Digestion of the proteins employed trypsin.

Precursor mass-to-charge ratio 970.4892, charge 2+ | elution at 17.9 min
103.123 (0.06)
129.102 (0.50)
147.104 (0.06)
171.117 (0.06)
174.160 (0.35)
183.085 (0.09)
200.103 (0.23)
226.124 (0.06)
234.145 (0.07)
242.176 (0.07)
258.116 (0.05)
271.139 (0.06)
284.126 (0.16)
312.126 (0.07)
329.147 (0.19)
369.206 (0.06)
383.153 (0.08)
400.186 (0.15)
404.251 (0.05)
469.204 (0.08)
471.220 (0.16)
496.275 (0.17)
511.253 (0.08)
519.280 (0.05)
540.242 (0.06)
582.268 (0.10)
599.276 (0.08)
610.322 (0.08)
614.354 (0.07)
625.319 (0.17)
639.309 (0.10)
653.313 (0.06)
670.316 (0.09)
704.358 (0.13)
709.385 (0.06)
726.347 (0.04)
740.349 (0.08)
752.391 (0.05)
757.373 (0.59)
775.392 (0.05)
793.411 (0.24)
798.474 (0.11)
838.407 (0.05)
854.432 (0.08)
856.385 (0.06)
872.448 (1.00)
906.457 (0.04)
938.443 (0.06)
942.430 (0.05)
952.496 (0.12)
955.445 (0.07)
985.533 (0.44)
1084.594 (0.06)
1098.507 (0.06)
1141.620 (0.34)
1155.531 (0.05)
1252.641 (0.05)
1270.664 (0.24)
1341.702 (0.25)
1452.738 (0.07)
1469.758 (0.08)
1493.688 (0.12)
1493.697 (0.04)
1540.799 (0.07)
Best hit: AQEAAQAEGVLPAGQDAVSK (prob. 99%)
Modified residues: none
Error: -0.4 ppm
Explained intensity: 56%
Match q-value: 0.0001
Precursor neutral mass: 1938.964 Da
Residues whose order the peaks leave open: A1-Q2, G14-Q15, A17-V18, S19-K20
Assigned peaks: 129.102 (y1-H2O); 200.103 (b2); 234.145 (y2); 271.139 (internal-AAQ); 329.147 (b3); 383.153 (b4-NH3); 400.186 (b4); 404.251 (y4); 469.204 (internal-PAGQD); 471.220 (b5); 519.280 (y5); 540.242 (internal-PAGQDA); 599.276 (b6); 670.316 (b7); 704.358 (y7); 775.392 (y8); 854.432 (y9-H2O); 856.385 (b9); 872.448 (y9); 955.445 (b10); 985.533 (y10); 1084.594 (y11); 1141.620 (y12); 1270.664 (y13); 1341.702 (y14); 1452.738 (y15-NH3); 1469.758 (y15); 1540.799 (y16)